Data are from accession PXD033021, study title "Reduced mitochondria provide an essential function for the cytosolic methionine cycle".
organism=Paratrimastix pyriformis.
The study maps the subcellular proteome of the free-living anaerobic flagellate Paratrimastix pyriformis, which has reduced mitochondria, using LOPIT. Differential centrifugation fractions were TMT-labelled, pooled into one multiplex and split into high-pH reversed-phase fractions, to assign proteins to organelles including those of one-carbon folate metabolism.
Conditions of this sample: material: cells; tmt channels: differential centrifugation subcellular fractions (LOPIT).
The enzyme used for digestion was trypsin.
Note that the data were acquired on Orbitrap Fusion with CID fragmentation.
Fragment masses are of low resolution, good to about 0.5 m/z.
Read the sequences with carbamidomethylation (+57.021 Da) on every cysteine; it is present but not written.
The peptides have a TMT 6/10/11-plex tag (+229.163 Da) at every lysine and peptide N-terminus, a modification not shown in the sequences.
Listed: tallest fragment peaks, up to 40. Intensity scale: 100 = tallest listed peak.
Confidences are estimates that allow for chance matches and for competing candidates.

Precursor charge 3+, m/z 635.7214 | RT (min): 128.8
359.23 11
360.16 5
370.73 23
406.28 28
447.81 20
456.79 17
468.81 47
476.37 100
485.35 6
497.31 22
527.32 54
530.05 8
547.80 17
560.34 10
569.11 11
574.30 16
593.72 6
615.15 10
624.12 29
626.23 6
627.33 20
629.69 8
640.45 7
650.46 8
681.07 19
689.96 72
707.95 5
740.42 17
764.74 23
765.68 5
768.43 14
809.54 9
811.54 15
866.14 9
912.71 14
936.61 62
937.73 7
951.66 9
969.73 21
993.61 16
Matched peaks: y3 359.23, b7^2+ 406.28, y9^2+ 468.81, b9-H2O^2+ 476.37, b9^2+ 485.35, y10^2+ 497.31, y5 527.32, y11^2+ 547.80, b11-H2O^2+ 560.34, y12-H2O^2+ 574.30, b5 627.33, prec-H2O^3+ 629.69, y6 640.45, b13-H2O^2+ 681.07, b13^2+ 689.96, b6 740.42, y7 768.43, b16^2+ 809.54, b7 811.54, b17^2+ 866.14, b8 912.71, y9 936.61, y9 iso1 937.73, b9 969.73, y10 993.61
Potential peptides:
1. AAALALATGPAQLPAALR | 0.99
Molecular formula: C83[13C]4H150N23[15N]O23; Calculated mass: 1904.1410 Da; Precursor error: +0.7 ppm; Protein: Membrane-associated apoptosis protein (PAPYR_1946, A0ABQ8UUG7); Protein positions: 857-874